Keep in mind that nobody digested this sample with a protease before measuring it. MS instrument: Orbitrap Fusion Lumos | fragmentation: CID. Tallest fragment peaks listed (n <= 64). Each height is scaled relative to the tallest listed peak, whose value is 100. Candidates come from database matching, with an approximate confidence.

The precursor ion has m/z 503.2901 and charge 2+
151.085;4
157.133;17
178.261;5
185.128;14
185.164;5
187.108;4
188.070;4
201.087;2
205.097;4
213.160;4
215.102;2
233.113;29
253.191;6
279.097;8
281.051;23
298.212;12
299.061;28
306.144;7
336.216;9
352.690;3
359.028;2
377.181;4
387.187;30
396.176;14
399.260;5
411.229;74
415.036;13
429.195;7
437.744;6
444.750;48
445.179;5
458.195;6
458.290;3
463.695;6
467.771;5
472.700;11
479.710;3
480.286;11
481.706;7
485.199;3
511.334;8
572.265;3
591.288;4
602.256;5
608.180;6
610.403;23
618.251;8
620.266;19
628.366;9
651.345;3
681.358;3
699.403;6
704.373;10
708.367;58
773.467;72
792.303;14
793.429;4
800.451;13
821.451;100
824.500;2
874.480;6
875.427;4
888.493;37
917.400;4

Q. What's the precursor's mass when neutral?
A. The neutral mass is 1004.566 Da, from (m/z − 1.00728) × 2.

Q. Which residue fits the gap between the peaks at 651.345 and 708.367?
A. Difference 57.022, in line with glycine (G) (residue mass 57.021).

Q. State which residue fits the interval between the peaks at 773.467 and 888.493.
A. The separation is 115.026, consistent with aspartate (D) at residue mass 115.027.

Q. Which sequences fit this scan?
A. {"ALLGRVYDV": "almost certain"}

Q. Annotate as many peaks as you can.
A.
157.133  a2
185.128  b2
215.102  y2-H2O
233.113  y2
279.097  internal-YD
298.212  b3
396.176  y3
411.229  y7²⁺
444.750  b8²⁺
467.771  y8²⁺
511.334  b5
610.403  b6
651.345  y5
708.367  y6
773.467  b7
821.451  y7
888.493  b8

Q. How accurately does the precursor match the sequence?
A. Compared with the calculated m/z (503.2900), the error amounts to +0.2 ppm.

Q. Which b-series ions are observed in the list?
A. b2, b3, b5, b6, b7 and b8.